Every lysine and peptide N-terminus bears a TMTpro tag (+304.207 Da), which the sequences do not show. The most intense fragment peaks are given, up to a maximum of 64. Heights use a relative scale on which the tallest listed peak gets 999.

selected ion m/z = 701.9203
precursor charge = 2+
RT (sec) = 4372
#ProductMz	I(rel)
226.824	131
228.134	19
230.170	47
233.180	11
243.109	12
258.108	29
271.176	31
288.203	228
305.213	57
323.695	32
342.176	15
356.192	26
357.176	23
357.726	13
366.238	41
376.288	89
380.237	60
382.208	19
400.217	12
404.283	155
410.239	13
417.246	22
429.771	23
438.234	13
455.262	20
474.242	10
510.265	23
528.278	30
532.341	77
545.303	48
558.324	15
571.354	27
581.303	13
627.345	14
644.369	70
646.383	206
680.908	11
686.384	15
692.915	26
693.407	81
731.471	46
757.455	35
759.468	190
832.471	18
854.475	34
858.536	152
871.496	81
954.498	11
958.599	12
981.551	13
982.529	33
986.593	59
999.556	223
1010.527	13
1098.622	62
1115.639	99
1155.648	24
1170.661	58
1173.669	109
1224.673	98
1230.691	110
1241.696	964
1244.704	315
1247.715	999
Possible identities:
  VQNIVQELR | high
Formula: C55[13C]7H108N16[15N]2O18 | Calculated monoisotopic mass: 1401.8265 Da | Intensity explained: 39% | Bond coverage: 7 of 8 | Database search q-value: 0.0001 | Observed mass: 1401.826 Da | Residues whose order the peaks leave open: L8-R9
Peak labels: 288.203 -> y2+, 999.556 -> y8+, 646.383 -> b3+, 759.468 -> b4+, 404.283 -> b1+, 858.536 -> b5+, 1115.639 -> b7+, 376.288 -> a1+, 871.496 -> y7+, 693.407 -> prec-NH3++, 532.341 -> b2+, 644.369 -> y5+, 986.593 -> b6+, 305.213 -> whole tag, 545.303 -> y4+, 731.471 -> a4+, 757.455 -> y6+, 854.475 -> y7-NH3+, 982.529 -> y8-NH3+, 271.176 -> y2-NH3+, 528.278 -> y4-NH3+, 692.915 -> prec-H2O++, 356.192 -> internal QNI, 357.176 -> internal VQE, 417.246 -> y3+, 455.262 -> internal QNIV, 627.345 -> y5-NH3+, 981.551 -> y8-H2O+, 400.217 -> y3-NH3+, 958.599 -> a6+

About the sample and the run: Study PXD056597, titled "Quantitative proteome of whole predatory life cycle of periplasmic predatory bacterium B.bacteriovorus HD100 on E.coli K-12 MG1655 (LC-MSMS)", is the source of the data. The analysed material came from Bdellovibrio bacteriovorus HD100. Sample conditions: strain: HD100 and K-12 MG1655; material: cell pellet; genotype: wild type; medium: Ca/HEPES buffer. Protease: trypsin. Note that the instrument was Orbitrap Fusion Lumos.